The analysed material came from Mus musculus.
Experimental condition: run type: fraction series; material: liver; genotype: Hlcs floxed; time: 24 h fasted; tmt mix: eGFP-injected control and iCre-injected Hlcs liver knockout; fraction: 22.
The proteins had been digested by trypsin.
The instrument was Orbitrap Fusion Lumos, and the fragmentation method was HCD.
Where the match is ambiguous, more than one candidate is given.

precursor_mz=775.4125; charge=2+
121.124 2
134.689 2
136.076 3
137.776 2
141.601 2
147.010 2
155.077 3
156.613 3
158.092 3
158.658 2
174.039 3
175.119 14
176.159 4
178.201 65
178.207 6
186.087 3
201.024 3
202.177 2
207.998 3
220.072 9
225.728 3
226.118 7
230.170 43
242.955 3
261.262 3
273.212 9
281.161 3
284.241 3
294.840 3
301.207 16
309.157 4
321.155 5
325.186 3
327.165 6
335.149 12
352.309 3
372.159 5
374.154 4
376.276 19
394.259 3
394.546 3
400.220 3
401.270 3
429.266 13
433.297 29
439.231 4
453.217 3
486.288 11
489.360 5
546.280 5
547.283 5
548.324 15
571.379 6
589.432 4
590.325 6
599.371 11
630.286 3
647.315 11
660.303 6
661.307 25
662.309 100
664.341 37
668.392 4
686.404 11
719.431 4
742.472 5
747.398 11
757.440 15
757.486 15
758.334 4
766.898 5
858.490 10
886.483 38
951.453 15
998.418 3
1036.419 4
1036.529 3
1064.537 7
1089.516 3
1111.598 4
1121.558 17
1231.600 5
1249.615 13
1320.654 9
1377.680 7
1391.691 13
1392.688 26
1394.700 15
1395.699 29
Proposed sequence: [TMT6plex]-AQGISAEPQTYR
P(correct): 99%
Elemental formula: C64[13C]4H109N18[15N]O22
Calculated mass: 1548.8099 Da
Precursor error: +0.3 ppm
Explained intensity: 38%
Residues the ladder does not order: P8-Q9, T10-Y11
Fragment ions:
- Y immonium, 136.076
- y1-NH3, 158.092
- y1, 175.119
- cleaved tag, 230.170
- a1, 273.212
- b1, 301.207
- int. PQT-H2O, 309.157
- y2-NH3, 321.155
- int. PQT, 327.165
- a2, 401.270
- b2, 429.266
- y3, 439.231
- b3, 486.288
- a4, 571.379
- b4, 599.371
- y5-NH3, 647.315
- y5, 664.341
- b5-H2O, 668.392
- b5, 686.404
- b6, 757.440
- precursor-NH3++, 766.898
- a7, 858.490
- b7, 886.483
- y8, 951.453
- y9, 1064.537
- b9, 1111.598
- y10, 1121.558
- y11-H2O, 1231.600
- y11, 1249.615